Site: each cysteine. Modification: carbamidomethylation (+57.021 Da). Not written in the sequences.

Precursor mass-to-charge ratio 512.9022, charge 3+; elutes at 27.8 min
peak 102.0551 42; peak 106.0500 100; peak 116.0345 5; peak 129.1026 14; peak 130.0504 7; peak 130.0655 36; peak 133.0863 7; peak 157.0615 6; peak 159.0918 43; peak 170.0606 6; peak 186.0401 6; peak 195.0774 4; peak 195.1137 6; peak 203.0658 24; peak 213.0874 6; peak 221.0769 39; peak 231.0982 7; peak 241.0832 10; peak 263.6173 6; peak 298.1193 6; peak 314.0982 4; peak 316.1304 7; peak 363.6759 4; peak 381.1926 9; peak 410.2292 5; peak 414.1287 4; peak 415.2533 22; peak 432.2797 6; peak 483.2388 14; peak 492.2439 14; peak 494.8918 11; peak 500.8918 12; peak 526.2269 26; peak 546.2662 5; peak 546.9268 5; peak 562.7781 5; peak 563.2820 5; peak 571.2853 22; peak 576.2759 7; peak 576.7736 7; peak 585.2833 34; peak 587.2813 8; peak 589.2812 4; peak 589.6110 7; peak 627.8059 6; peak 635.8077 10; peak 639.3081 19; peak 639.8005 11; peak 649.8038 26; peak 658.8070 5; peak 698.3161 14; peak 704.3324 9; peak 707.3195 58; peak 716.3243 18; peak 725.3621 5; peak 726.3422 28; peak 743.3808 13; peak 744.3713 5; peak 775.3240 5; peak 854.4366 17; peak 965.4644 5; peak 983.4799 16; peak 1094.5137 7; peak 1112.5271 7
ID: EEERLSKEWEDS
Est. probability: 90%
Modifications: none; Calculated mass: 1535.6740 Da; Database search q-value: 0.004; Protein match: Chromogranin-A (CHGA, P10645); Taxon: Homo sapiens; Order not shown by the fragments: E3-E10
Interpreted peaks: 106.05 (y1); 221.08 (y2); 639.80 (y10²⁺); 704.33 (y11²⁺); 658.81 (b10²⁺); 716.32 (b11²⁺); 203.07 (y2-H2O); 775.32 (y6-H2O); 241.08 (b2-H2O); 526.23 (b4-H2O); 263.62 (b4-H2O²⁺); 639.31 (b5-H2O); 726.34 (b6-H2O); 363.68 (b6-H2O²⁺); 854.44 (b7-H2O); 983.48 (b8-H2O); 492.24 (b8-H2O²⁺); 585.28 (b9-H2O²⁺); 649.80 (b10-H2O²⁺); 707.32 (b11-H2O²⁺); 102.06 (a1); 231.10 (a2); 298.12 (int EW-H2O); 316.13 (int EW); 159.09 (Imm-W)

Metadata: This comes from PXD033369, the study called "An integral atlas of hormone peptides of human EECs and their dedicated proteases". The biological source of the sample is Homo sapiens. Recorded for this sample: genotype: wild type. Note that the peptides were measured with no protease digestion. Mass spectrometer: Orbitrap Exploris 480.